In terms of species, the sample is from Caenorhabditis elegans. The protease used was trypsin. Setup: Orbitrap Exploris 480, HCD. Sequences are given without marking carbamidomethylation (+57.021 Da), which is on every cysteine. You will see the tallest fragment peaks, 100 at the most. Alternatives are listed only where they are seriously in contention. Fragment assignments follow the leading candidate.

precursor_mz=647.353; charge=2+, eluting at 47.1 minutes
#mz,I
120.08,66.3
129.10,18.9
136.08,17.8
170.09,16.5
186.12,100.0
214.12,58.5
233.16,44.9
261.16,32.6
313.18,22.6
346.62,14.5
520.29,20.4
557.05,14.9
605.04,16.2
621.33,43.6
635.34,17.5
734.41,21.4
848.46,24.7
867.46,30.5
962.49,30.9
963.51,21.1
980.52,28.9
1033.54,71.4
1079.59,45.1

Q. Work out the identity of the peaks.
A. 520.29 = y4+; 621.33 = y5+; 734.41 = y6+; 848.46 = y7+; 962.49 = y8+; 1033.54 = y9+; 261.16 = b2+; 233.16 = a2+; 120.08 = immonium F

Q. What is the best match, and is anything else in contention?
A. LFANNLTTPFR (secure, 99%)

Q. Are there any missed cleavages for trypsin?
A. No site was missed.

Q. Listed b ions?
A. b2.

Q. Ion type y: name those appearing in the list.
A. y4, y5, y6, y7, y8 and y9.

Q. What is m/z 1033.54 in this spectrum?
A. Ion y9+ is the peak at m/z 1033.54: the last 9 residues (ANNLTTPFR), charge 1+.